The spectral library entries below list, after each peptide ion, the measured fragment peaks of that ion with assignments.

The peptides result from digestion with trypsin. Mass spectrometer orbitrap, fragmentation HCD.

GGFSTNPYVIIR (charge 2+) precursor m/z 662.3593
120.081 100 Imm-F
129.103 4
136.076 9 Imm-Y
167.046 3
171.077 8 int ST-H2O
175.120 19 y1
177.103 3
189.088 4 int ST
207.114 4 int FS-CO
216.099 4 int TN
217.098 6 int FS-H2O
233.130 6 int PY-CO
235.109 6 int FS
261.125 10 int PY
262.120 10 b3
267.110 3
271.178 4 y2-NH3
274.120 3
285.121 4
288.205 8 y2
318.146 3
331.142 6 b4-H2O
349.153 4 b4
360.194 12 int PYV
375.169 4 int NPY
380.741 6 y6^2+
401.289 14 y3
414.180 4
420.737 6
432.190 3 b5-H2O
473.278 5 int PYVI
474.239 3 int NPYV
500.358 10 y4
743.450 3 y6-NH3
760.475 88 y6
857.495 3 y7-NH3
874.519 28 y7
975.569 20 y8
1026.585 3
1062.601 19 y9
Assignment confidence: 0.99

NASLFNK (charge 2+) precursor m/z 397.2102
102.055 13
110.072 18
113.071 13
120.081 100 Imm-F
129.103 99 y1-H2O
130.087 30 y1-NH3
136.076 37
141.067 25
143.119 7
145.098 14
147.113 52 y1
158.093 61 a2
159.092 23
169.062 7 b2-NH3
170.061 17
173.093 8
173.129 20 int SL-CO
175.120 24
186.088 19 b2
201.125 19 int SL
226.120 18
231.099 7
233.166 8
239.068 13
244.130 17 y2-NH3
254.151 10
261.157 57 y2
262.120 10 int FN
275.210 7
282.146 19
352.153 8
380.189 10
391.201 9 y3-NH3
408.226 48 y3
422.279 9
510.270 11
521.311 15 y4
608.344 21 y5
679.383 7 y6
689.365 8
Assignment confidence: 0.90